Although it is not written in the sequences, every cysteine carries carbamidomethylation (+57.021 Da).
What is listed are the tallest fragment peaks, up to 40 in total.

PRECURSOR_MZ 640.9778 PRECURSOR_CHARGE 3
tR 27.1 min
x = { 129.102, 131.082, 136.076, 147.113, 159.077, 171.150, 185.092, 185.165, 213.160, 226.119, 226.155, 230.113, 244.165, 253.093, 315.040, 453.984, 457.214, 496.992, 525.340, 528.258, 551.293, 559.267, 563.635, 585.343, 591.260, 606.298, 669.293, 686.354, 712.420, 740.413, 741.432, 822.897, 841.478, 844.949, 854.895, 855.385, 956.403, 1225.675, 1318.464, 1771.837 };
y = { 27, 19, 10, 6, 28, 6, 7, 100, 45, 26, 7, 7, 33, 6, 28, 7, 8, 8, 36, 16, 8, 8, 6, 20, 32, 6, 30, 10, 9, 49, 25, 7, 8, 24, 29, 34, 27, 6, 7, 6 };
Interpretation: LVFKDHPQGTEPDM[Oxidation]YK
How sure: 90%
Also possible: -
Mods: oxidation on M14
Intensity explained: 63%
Bond coverage: 6 of 15
From protein: Toll-like receptor 5 (TLR5, O60602)
Location: 677-692
Labelled peaks: 185.17 -> a2+; 740.41 -> b6+; 213.16 -> b2+; 591.26 -> y10++; 669.29 -> y5+; 854.90 -> y14++; 159.08 -> internal GT; 956.40 -> y8+; 129.10 -> y1-H2O+; 226.12 -> internal PQ; 585.34 -> b5-H2O+; 131.08 -> internal GT-CO; 528.26 -> internal FKDH; 136.08 -> imm(Y); 712.42 -> a6+; 457.21 -> y3+; 559.27 -> y10-CH4SO++; 147.11 -> y1+; 253.09 -> internal DH

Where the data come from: The sample is from Homo sapiens. Digestion was done with trypsin. Fragmentation technique: HCD.